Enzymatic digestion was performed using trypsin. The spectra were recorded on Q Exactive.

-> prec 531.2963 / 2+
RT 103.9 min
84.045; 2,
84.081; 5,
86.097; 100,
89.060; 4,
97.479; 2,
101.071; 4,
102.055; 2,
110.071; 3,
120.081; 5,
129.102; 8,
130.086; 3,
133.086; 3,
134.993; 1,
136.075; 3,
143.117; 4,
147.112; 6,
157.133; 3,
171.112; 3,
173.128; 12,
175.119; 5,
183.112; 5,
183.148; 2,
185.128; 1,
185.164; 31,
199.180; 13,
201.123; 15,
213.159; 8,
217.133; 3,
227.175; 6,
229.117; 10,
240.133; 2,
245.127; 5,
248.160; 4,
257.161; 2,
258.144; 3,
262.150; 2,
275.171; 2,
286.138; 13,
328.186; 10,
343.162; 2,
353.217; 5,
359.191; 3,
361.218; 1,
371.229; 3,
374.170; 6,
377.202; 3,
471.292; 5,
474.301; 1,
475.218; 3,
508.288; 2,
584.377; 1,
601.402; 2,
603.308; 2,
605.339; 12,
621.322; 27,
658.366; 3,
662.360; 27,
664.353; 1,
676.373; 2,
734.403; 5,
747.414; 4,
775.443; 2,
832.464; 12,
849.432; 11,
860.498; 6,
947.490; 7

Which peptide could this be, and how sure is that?
IVDIPFETK (almost certain, 99%)

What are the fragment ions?
147.112: y1 | 248.160: y2 | 377.202: y3 | 621.322: y5 | 734.403: y6 | 849.432: y7 | 213.159: b2 | 328.186: b3 | 129.102: y1-H2O | 130.086: y1-NH3 | 359.191: y3-H2O | 603.308: y5-H2O | 185.164: a2 | 201.123: internal DI-CO | 217.133: internal PF-CO | 229.117: internal DI | 245.127: internal PF | 374.170: internal PFE | 475.218: internal PFET | 84.045: E-H2O immonium | 84.081: K-NH3 immonium | 86.097: L/I immonium | 102.055: E immonium | 120.081: F immonium